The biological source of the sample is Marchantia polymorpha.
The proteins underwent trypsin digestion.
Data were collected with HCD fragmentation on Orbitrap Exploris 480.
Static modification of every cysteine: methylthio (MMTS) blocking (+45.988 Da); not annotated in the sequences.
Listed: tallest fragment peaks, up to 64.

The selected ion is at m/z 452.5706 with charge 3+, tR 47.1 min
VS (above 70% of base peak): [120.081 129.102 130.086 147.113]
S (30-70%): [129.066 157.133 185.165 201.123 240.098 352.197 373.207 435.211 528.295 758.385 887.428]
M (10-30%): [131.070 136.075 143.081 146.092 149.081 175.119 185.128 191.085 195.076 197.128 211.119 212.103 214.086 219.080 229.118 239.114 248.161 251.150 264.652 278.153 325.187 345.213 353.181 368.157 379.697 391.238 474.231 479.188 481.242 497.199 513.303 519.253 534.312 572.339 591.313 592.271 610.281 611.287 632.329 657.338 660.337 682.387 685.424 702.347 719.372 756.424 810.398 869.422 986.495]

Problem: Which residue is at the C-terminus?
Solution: K (lysine).

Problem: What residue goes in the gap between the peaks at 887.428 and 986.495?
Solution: Measured gap 99.067 versus residue mass 99.068: a match to valine (V).

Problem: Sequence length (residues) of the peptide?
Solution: It has 11 residues.

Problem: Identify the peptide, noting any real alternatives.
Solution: QQIVETEHLMK [0.99]

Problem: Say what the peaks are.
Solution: y1-H2O (129.102); y1-NH3 (130.086); y1 (147.113); b2-H2O (239.114); b2-NH3 (240.098); y4++ (264.652); y2 (278.153); b3-H2O (352.197); b3-NH3 (353.181); TEH internal (368.157); y6++ (379.697); y3 (391.238); y7-H2O++ (435.211); b8-H2O++ (474.231); TEHL internal (481.242); ETEH internal (497.199); y4 (528.295); y5 (657.338); y6 (758.385); b7-H2O (810.398); y7-H2O (869.422); y7 (887.428); y8 (986.495)

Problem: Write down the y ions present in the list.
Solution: y1, y2, y3, y4, y5, y6, y7 and y8.